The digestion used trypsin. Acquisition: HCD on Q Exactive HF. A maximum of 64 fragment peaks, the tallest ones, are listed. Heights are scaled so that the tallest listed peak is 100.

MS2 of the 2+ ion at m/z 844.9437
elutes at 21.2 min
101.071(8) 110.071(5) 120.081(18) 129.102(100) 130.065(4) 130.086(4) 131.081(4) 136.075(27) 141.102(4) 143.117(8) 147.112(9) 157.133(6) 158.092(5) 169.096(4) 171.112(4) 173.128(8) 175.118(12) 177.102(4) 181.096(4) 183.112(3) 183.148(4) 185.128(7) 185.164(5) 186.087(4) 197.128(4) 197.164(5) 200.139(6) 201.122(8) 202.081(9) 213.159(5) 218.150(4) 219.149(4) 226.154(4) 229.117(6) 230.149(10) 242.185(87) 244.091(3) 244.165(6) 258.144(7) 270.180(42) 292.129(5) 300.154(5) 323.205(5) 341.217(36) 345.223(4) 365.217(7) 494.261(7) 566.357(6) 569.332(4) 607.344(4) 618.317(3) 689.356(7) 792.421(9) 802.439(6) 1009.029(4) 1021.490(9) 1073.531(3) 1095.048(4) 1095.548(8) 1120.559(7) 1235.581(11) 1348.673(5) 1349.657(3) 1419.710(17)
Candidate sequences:
1. [+57.0215]-VIAIDVNDGQLEFAK: moderate
Peaks accounted for: 101.07 -> imm. Q | 120.08 -> imm. F | 129.10 -> a1 | 130.09 -> y1-NH3 | 147.11 -> y1 | 157.13 -> IA-CO internal | 158.09 -> GQ-CO internal | 185.13 -> IA internal | 186.09 -> GQ internal | 200.14 -> y2-H2O | 201.12 -> y2-NH3 | 218.15 -> y2 | 229.12 -> ID internal | 242.19 -> a2 | 270.18 -> b2 | 300.15 -> AID internal | 323.21 -> b3-H2O | 341.22 -> b3 | 365.22 -> y3 | 494.26 -> y4 | 569.33 -> b5 | 607.34 -> y5 | 792.42 -> y7 | 1021.49 -> y9 | 1120.56 -> y10 | 1235.58 -> y11 | 1348.67 -> y12 | 1419.71 -> y13